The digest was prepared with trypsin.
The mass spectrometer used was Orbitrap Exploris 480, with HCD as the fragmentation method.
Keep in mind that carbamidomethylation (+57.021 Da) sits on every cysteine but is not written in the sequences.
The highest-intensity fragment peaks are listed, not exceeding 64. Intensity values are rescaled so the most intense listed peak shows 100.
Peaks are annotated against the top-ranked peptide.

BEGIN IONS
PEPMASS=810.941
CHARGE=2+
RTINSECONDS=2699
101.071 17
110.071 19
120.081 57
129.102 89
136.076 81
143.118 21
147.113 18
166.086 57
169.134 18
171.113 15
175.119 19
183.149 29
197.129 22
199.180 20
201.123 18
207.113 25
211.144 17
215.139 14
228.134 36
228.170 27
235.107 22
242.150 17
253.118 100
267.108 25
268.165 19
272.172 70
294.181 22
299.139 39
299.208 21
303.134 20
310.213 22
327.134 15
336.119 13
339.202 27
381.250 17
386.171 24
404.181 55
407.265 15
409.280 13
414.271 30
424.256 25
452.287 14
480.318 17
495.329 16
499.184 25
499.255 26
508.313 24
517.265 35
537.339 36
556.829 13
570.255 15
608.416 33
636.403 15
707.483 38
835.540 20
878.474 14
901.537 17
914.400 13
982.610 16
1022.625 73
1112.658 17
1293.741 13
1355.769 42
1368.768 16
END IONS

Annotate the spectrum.
imm(Q) (101.071), imm(F) (120.081), y1+ (166.086), b2-NH3+ (211.144), b2+ (228.170), y2-H2O+ (235.107), y2+ (253.118), int. APV (268.165), b3+ (299.208), int. PVI (310.213), int. APVI (381.250), int. PVIV (409.280), b5+ (495.329), int. PVIVQ (537.339), b6+ (608.416), b7+ (707.483), b8+ (835.540), y9+ (914.400), b9+ (982.610), b14+ (1368.768)

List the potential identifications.
VKAPVIVQFSNGGASF
Confidence: almost certain
Other possibilities: nothing close

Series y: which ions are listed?
y1, y2 and y9.

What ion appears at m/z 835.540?
m/z 835.540, ion b8+, the first 8 residues (VKAPVIVQ), charge 1+.

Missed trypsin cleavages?
Cleavage did not occur after K2; the total is 1.

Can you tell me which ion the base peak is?
For m/z 253.118, the assignment is y2+: the last 2 residues (SF), charge 1+.